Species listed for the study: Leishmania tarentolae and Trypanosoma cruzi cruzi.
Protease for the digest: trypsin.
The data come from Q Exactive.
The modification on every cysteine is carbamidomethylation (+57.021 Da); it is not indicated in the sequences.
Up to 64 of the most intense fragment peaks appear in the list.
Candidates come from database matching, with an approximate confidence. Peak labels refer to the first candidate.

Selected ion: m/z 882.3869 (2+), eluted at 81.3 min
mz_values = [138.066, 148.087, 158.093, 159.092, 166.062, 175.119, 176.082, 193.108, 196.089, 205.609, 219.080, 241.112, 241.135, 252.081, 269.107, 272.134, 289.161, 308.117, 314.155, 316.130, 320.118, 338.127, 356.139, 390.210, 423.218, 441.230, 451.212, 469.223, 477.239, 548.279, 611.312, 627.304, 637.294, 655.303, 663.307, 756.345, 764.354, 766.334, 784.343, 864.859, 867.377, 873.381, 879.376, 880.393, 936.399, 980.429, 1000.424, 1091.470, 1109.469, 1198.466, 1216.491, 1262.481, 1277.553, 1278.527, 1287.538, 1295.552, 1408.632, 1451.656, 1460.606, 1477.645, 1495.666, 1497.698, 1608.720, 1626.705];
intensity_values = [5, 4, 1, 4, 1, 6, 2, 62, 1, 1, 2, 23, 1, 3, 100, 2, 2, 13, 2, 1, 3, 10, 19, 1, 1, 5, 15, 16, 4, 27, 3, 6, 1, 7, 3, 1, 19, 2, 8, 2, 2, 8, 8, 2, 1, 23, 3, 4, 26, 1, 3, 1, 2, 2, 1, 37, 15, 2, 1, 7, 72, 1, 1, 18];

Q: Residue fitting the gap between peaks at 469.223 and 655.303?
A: Difference 186.080, in line with tryptophan (W) (residue mass 186.079).

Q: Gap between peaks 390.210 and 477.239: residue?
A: The distance between the peaks is 87.029, which fits the residue mass of serine (S), 87.032.

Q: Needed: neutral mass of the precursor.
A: Evaluating 2 × (m/z − 1.00728) gives 1762.759 Da.

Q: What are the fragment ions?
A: 175.119 = y1 +R | 289.161 = y2 +N | 390.210 = y3 +T | 477.239 = y4 +S | 548.279 = y5 +A | 663.307 = y6 +D | 764.354 = y7 +T | 879.376 = y8 +D | 980.429 = y9 +T | 1109.469 = y10 +E | 1295.552 = y11 +W | 1408.632 = y12 +L | 1495.666 = y13 +S | 1626.705 = y14 +M | 269.107 = b2 +HM | 356.139 = b3 +S | 469.223 = b4 +L | 655.303 = b5 +W | 784.343 = b6 +E | 1000.424 = b8 +TD | 1216.491 = b10 +TD | 1287.538 = b11 +A | 158.093 = y1-NH3 | 272.134 = y2-NH3 | 1091.470 = y10-H2O | 1278.527 = y11-NH3 | 1477.645 = y13-H2O | 338.127 = b3-H2O | 451.212 = b4-H2O | 637.294 = b5-H2O | 766.334 = b6-H2O | 867.377 = b7-H2O | 241.112 = a2 | 441.230 = a4 | 627.304 = a5 | 756.345 = a6 | 873.381 = precursor-H2O²⁺ | 219.080 = MS internal | 316.130 = WE internal | 159.092 = imm W

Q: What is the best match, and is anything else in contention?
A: HMSLWETDTDASTNR
Estimated confidence: firm

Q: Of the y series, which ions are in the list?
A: y1, y2, y3, y4, y5, y6, y7, y8, y9, y10, y11, y12, y13 and y14.